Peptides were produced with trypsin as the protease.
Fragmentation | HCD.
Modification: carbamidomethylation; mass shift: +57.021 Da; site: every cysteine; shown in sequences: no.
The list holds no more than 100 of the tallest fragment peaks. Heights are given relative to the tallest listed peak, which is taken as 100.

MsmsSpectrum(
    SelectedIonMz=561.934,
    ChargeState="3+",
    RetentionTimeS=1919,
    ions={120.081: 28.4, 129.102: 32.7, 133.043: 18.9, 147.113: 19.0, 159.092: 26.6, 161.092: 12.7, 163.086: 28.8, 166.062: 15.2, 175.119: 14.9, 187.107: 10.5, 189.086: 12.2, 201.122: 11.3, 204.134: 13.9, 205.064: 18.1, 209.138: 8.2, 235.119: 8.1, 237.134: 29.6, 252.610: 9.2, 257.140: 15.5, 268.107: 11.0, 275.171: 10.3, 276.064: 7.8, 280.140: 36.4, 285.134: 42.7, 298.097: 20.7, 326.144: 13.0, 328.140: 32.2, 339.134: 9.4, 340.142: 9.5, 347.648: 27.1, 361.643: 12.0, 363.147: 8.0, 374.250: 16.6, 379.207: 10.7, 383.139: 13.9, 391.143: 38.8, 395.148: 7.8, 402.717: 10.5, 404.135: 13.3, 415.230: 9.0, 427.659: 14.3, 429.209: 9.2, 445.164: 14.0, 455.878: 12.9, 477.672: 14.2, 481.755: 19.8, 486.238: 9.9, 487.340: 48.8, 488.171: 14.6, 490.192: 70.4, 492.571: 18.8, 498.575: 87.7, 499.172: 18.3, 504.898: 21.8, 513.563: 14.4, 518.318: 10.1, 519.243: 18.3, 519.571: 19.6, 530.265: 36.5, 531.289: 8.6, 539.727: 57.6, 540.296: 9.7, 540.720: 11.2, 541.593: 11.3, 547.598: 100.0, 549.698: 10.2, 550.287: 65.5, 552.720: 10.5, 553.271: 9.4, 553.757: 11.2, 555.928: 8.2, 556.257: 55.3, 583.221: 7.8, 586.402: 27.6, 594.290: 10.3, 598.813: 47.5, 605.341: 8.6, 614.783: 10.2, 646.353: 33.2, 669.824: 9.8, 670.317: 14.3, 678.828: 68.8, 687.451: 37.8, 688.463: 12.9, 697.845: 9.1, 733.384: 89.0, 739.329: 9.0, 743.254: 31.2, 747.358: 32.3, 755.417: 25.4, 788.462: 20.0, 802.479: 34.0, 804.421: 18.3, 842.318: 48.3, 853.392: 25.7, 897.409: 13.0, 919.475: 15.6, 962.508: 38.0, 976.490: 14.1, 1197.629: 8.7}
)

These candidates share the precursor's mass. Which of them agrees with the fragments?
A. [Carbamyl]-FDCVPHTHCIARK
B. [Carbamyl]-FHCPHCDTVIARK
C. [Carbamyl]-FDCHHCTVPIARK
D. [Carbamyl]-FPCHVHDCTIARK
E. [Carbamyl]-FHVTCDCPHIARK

B, [Carbamyl]-FHCPHCDTVIARK.

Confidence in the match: 0.99
Peak annotations: y12+++ 498.575, y11++ 678.828, y9++ 550.287, p-NH3+++ 556.257, y4 487.340, y10++ 598.813, y8 962.508, y6 687.451, y7 802.479, y1-H2O 129.102, y12++ 747.358, b2 328.140, a1 163.086, F immonium 120.081, y5 586.402, y8++ 481.755, y1 147.113, C(cam) immonium 133.043, b7++ 499.172, y3 374.250, b3 488.171, y11-NH3++ 670.317, b5++ 361.643, b8++ 549.698, y11-H2O++ 669.824, p-H2O+++ 555.928, int(HCP) 395.148